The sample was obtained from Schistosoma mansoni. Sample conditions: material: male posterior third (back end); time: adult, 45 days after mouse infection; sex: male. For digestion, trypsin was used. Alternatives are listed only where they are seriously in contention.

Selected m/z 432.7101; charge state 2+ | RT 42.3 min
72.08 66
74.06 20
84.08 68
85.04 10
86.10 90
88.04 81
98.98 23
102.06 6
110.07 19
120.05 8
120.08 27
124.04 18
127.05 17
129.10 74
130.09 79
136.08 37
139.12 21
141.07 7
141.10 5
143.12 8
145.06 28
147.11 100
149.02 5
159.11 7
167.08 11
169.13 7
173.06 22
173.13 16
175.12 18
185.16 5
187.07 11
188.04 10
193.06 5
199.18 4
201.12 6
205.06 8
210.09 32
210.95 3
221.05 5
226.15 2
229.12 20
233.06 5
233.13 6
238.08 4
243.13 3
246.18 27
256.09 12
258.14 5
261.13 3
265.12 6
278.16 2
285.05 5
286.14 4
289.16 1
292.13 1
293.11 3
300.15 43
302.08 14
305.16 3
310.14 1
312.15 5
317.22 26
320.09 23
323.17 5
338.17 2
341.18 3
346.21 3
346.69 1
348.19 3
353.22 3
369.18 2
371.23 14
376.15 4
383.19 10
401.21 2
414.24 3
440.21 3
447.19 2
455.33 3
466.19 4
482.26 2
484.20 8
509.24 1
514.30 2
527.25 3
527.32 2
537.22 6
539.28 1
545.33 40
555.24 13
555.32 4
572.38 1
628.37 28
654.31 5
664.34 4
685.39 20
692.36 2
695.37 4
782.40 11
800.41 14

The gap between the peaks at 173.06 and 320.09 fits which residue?
Subtraction gives 147.03, which matches the residue mass of methionine (M) with oxidation (147.04).

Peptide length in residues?
8 residues long.

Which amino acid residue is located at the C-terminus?
Lysine, K.

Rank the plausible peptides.
* DGM(ox)IDAVK | 99%

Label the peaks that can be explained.
Imm-V = 72.08; Imm-K-NH3 = 84.08; Imm-L/I = 86.10; a1 = 88.04; y1-H2O = 129.10; y1-NH3 = 130.09; a2 = 145.06; y1 = 147.11; b2 = 173.06; int(DA) = 187.07; int(ID-CO) = 201.12; int(GM(ox)) = 205.06; int(ID) = 229.12; int(M(ox)I-CO) = 233.13; y2 = 246.18; b3-CH4SO = 256.09; int(M(ox)I) = 261.13; int(DAV) = 286.14; int(IDA) = 300.15; b3-H2O = 302.08; y3 = 317.22; b3 = 320.09; y6-NH3^2 = 338.17; y6^2 = 346.69; b4-CH4SO = 369.18; int(M(ox)ID) = 376.15; y4-H2O = 414.24; int(M(ox)IDA) = 447.19; b5-CH4SO = 484.20; y5-H2O = 527.32; y5 = 545.33; b6-CH4SO = 555.24; y6-CH4SO = 628.37; b7-CH4SO = 654.31; y7-CH4SO = 685.39; y6 = 692.36

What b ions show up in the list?
b2 and b3.

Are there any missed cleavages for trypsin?
No, none.

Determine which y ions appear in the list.
y1, y2, y3, y5 and y6.